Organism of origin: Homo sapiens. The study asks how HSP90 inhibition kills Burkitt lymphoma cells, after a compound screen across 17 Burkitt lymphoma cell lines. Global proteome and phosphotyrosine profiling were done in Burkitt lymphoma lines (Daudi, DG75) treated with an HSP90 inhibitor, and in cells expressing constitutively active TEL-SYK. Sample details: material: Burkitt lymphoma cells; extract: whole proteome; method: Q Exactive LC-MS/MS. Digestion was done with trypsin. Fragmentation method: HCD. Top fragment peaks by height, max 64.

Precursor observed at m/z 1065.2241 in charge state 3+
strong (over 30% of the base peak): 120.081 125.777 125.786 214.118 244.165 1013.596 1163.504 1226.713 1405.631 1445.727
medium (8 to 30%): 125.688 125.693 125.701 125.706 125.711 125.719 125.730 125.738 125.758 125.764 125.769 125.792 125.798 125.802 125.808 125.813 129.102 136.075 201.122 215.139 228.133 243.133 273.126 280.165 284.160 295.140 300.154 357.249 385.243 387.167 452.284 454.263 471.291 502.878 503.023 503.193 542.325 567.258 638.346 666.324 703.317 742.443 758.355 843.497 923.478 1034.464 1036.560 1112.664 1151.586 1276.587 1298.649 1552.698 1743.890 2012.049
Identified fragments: F immonium = 120.081; y1-H2O = 129.102; internal LS = 201.122; internal NV = 214.118; a2 = 215.139; internal IN = 228.133; b2 = 243.133; y2 = 244.165; b3 = 300.154; y3 = 357.249; y4-NH3 = 454.263; y4 = 471.291; y5 = 542.325; y7 = 742.443; b7 = 758.355; y8 = 843.497; y10 = 1013.596; b9 = 1034.464; y11 = 1112.664; b10 = 1163.504; y12 = 1226.713; b11 = 1276.587; b12 = 1405.631; b13 = 1552.698
Interpretation: LEGLTDEFEELEFLSTINVGLTSIANLPK isolated at M+1
Conf.: 90%
Lower-ranked matches: none close
Modified residues: none
Calculated mass: 3191.6489 Da
Explained intensity: 48%
Bonds covered: 17 of 28
Organism: Homo sapiens
Order taken from the database: L1-E2, L4-E7, F8-E9, L14-I17, G20-L21, S23-I24, P28-K29